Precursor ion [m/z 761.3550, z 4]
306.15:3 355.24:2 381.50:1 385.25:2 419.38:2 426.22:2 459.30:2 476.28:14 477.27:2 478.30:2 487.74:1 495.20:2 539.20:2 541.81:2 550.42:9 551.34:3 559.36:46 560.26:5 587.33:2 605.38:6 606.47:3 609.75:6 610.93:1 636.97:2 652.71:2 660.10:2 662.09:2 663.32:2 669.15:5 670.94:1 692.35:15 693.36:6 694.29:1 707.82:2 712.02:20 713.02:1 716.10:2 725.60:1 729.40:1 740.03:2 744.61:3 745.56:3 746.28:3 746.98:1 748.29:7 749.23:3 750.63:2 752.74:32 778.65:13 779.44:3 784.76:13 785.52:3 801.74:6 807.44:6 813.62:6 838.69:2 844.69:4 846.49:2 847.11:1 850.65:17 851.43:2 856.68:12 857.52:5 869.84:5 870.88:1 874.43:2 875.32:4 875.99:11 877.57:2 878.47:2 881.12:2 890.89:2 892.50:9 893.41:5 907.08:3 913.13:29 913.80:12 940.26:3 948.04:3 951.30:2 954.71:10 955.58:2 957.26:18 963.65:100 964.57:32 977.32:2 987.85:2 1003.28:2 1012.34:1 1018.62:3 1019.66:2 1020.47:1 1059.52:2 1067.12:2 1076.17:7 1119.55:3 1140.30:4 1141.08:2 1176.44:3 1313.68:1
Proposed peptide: RLDLPEGYDGWQAHDATPQEASEGIMR (very high, 99%)
Monoisotopic mass: 3041.3937 Da | Error: -0.9 ppm | Backbone bonds with an ion: 7 of 26 | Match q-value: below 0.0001 | Observed mass: 3041.391 Da
Annotated peaks:
  306.15 y(2)
  476.28 y(4)
  477.27 y(4) M+1
  605.38 y(5)
  606.47 y(5) M+1
  692.35 y(6)
  693.36 y(6) M+1
  784.76 b(21)^3
  856.68 b(23)^3
  892.50 y(8)
  893.41 y(8) M+1
  913.13 b(16)^2
  954.71 b(17)-H2O^2
  963.65 b(17)^2
  1076.17 b(19)^2

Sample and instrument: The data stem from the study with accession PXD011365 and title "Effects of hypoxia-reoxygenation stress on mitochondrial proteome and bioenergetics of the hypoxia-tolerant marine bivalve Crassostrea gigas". Sampled organism(s): Magallana gigas. The sample was digested using trypsin. Fragments were measured at unit resolution, so match them within 0.5 m/z.